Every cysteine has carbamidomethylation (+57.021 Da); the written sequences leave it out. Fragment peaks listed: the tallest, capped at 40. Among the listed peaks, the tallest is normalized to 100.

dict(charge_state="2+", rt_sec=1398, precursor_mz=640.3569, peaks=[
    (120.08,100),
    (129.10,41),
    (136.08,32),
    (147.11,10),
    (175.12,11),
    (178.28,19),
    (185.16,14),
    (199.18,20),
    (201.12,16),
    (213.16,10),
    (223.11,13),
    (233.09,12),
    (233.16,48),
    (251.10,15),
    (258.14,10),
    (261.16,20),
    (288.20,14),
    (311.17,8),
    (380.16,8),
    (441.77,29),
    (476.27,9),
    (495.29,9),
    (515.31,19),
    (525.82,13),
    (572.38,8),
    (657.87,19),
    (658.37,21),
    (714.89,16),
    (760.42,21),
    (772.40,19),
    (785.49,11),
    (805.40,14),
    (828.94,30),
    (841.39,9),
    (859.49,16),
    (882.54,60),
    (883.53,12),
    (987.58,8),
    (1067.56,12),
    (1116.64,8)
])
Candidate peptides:
- YSFPNVALIQK | 99%
Elemental formula: C61H94N14O16
Error: +1.6 ppm
Share of listed intensity explained: 50%
Cleavages seen: 6 of 10
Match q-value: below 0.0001
Protein: WD repeat-containing protein 35 (Wdr35, Q8BND3)
Residues: 529-539
Taxon: Mus musculus
Neutral mass: 1278.699 Da
Order not fixed by the main ion series: N5-V6, A7-Q10
Ion assignments: F immonium (120.08); y1-H2O+ (129.10); Y immonium (136.08); y1+ (147.11); a2+ (223.11); b2-H2O+ (233.09); b2+ (251.10); y2-NH3+ (258.14); int PNV (311.17); b3-H2O+ (380.16); y8++ (441.77); int PNVAL (495.29); y9++ (515.31); y5+ (572.38); y7+ (785.49); y8+ (882.54); y10+ (1116.64)

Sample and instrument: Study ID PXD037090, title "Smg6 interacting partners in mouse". The sample was prepared from Mus musculus. Recorded for this sample: material: chromatoid body from testis; genotype: Smg6 germ-cell conditional knockout (Ngn3-Cre); extract: DDX4 immunoprecipitation (chromatoid body isolation). The digesting enzyme was trypsin. Acquisition: HCD on LTQ Orbitrap Elite.